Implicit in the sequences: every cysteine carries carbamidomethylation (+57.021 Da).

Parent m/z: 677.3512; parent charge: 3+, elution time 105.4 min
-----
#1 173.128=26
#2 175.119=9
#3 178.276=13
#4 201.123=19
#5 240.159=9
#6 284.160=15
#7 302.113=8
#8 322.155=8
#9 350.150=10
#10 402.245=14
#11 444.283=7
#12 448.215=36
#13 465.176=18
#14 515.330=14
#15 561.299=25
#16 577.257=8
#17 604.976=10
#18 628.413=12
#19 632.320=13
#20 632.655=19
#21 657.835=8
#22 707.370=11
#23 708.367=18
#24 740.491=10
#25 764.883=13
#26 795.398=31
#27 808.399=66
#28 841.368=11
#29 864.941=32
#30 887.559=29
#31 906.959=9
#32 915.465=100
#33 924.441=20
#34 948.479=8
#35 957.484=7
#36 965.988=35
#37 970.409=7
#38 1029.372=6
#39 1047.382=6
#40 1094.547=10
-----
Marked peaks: nothing assigned
Potential peptides: not identified
Observed mass: 2029.032 Da

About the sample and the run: Protein cleavage by trypsin. Recorded on Orbitrap Fusion Lumos.